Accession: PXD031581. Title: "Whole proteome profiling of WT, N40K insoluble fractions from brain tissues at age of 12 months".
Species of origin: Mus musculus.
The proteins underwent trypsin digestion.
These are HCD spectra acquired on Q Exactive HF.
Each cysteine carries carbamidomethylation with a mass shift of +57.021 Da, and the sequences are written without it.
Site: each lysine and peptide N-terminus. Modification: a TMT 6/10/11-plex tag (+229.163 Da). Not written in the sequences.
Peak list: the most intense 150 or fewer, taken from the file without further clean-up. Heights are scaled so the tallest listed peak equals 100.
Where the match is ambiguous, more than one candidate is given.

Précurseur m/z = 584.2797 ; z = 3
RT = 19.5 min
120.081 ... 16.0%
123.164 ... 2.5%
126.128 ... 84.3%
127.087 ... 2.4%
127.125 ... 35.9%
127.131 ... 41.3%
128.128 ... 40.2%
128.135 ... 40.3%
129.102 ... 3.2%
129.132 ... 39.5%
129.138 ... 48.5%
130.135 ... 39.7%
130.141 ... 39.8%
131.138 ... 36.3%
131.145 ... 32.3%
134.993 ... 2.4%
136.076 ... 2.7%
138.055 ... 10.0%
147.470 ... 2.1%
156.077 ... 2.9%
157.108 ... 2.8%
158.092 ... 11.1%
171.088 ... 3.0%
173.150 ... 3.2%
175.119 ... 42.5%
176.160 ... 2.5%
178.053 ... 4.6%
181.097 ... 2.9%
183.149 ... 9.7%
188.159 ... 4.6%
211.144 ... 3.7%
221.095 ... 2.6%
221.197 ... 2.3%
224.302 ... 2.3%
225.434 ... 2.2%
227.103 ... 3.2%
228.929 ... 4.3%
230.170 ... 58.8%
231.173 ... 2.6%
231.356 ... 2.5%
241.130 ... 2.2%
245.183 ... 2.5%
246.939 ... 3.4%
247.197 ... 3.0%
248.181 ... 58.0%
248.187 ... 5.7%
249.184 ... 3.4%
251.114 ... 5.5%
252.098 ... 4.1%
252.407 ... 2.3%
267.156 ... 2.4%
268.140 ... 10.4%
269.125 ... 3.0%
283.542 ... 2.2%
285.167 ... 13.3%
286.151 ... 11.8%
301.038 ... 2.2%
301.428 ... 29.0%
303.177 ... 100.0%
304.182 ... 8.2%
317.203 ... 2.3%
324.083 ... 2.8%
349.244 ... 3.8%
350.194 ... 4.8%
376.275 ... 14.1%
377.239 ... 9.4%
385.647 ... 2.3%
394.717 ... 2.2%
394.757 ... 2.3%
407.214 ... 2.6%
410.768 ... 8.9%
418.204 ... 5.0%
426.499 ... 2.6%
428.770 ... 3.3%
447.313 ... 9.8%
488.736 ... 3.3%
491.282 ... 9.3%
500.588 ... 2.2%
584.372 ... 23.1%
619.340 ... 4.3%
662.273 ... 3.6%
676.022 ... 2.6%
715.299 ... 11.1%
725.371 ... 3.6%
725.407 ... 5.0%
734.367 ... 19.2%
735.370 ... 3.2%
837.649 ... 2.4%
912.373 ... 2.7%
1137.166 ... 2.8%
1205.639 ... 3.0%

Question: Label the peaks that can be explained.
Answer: 175.119 is y1, 303.177 is y2, 418.204 is y3, 662.273 is y5, 377.239 is b1, 491.282 is b2, 619.340 is b3, 734.367 is b4, 157.108 is y1-H2O, 158.092 is y1-NH3, 285.167 is y2-H2O, 286.151 is y2-NH3, 349.244 is a1, 120.081 is Imm-F, 230.170 is whole tag, 126.128 is reporter ion, 127.125 is reporter ion, 127.131 is reporter ion, 128.128 is reporter ion, 128.135 is reporter ion, 129.132 is reporter ion, 129.138 is reporter ion, 130.135 is reporter ion, 130.141 is reporter ion, 131.138 is reporter ion, 131.145 is reporter ion, 231.173 is whole tag M+1, 304.182 is y2 M+1, 735.370 is b4 M+1

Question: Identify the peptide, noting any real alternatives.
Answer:
1) FNQDAQREDDQR | 99%

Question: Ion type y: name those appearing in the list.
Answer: y1, y2, y3 and y5.

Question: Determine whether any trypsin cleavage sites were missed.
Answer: The peptide has 1, after R7.